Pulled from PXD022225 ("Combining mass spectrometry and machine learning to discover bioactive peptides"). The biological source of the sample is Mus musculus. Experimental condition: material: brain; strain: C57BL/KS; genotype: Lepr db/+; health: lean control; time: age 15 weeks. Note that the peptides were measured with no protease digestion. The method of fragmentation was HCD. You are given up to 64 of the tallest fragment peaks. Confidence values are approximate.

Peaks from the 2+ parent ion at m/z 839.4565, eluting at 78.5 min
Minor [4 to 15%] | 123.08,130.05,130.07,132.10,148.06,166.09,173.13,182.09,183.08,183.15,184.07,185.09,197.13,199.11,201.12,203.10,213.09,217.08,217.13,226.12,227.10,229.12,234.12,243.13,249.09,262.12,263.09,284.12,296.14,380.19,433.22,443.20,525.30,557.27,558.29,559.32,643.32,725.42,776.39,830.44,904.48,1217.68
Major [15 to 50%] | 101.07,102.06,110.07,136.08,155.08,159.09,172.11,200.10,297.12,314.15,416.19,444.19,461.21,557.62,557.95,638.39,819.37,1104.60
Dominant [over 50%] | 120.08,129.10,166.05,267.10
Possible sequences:
1) QANFISIKGPELLTM[Oxidation], probability 90%
PTMs: oxidation on M15
Monoisotopic mass: 1676.8807 Da
Matched intensity: 58%
Cleavages seen: 9 of 14
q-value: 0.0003
Source protein: Transitional endoplasmic reticulum ATPase (Vcp, Q01853)
Residues: 536-550
Protein's organism: Mus musculus
Precursor neutral mass: 1676.898 Da
Order not shown by the fragments: Q1-A2, S6-I7, G9-L12
Interpreted peaks: 166.05 [y1], 267.10 [y2], 380.19 [y3], 776.39 [y7], 904.48 [y8], 1104.60 [y10], 1217.68 [y11], 200.10 [b2], 314.15 [b3], 461.21 [b4], 203.10 [y2-64], 249.09 [y2-18], 182.09 [b2-18], 183.08 [b2-17], 296.14 [b3-18], 297.12 [b3-17], 443.20 [b4-18], 444.19 [b4-17], 557.27 [b5-17], 643.32 [b6-18], 101.07 [a1], 172.11 [a2], 433.22 [a4], 830.44 [precursor-18(2+)], 155.08 [int. GP], 173.13 [int. IS-28], 199.11 [int. PE-28], 201.12 [int. IS], 227.10 [int. PE], 234.12 [int. NF-28], 243.13 [int. EL], 262.12 [int. NF], 284.12 [int. GPE], 102.06 [immonium E], 120.08 [immonium F]